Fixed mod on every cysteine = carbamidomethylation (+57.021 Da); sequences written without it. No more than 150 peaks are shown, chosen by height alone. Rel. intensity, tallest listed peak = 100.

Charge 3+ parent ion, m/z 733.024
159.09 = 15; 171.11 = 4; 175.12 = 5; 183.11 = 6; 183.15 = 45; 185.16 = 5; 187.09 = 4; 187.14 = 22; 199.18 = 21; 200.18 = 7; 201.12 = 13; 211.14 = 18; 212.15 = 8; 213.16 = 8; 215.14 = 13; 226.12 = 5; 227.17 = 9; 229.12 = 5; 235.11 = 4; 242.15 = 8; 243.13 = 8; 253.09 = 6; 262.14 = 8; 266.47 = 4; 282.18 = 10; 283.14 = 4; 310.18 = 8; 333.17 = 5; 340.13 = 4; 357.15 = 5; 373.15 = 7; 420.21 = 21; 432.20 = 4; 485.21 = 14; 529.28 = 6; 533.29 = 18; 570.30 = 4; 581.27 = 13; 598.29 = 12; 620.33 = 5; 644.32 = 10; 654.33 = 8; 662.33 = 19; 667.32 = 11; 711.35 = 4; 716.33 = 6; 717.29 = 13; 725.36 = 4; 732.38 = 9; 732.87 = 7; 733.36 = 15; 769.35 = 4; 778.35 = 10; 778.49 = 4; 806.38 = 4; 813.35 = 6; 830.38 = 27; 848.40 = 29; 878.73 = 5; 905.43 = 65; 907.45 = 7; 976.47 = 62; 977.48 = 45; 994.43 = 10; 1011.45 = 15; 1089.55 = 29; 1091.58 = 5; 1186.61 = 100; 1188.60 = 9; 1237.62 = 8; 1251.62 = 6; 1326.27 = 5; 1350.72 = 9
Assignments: 262.14 -> y2 +DK, 333.17 -> y3 +A, 420.21 -> y4 +S, 533.29 -> y5 +L, 662.33 -> y6 +E, 905.43 -> y8 +GW, 976.47 -> y9 +A, 1089.55 -> y10 +I, 1186.61 -> y11 +P, 357.15 -> b3 +NNQ, 485.21 -> b4 +Q, 598.29 -> b5 +I, 848.40 -> b7 +SY, 1011.45 -> b8 +Y, 644.32 -> y6-H2O, 340.13 -> b3-NH3, 581.27 -> b5-NH3, 667.32 -> b6-H2O, 830.38 -> b7-H2O, 994.43 -> b8-NH3, 570.30 -> a5, 183.11 -> int. IS-H2O, 183.15 -> int. PI-CO, 201.12 -> int. IS, 211.14 -> int. PI, 215.14 -> int. EL-CO, 242.15 -> int. QI, 243.13 -> int. EL, 282.18 -> int. PIA, 373.15 -> int. GWE, 159.09 -> imm. W
Sequence: NNQQISYYPIAGWELSADK, 99%
Theoretical neutral mass: 2196.0487 Da
Matched intensity: 65%
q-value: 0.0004
Protein match: DUF4861 domain-containing protein (SAMN05444388_11299, A0A1M5TZ31)
Protein's organism: Flavobacterium johnsoniae
Observed mass: 2196.050 Da

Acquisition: Material from Flavobacterium johnsoniae was analysed. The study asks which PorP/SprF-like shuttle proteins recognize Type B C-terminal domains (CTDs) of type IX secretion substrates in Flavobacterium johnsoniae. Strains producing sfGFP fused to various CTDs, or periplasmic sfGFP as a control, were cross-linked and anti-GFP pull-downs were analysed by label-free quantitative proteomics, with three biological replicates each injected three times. Recorded for this sample: strain: CJ1827 (streptomycin-resistant derivative of ATCC 17061); material: cell lysate; medium: Casitone Yeast Extract (CYE); extract: anti-GFP co-immunoprecipitation after DSSO cross-linking. The sample was digested using trypsin. The peptides were measured on Q Exactive Plus. Fragments with a clear isotope pattern were recalculated as singly charged ions.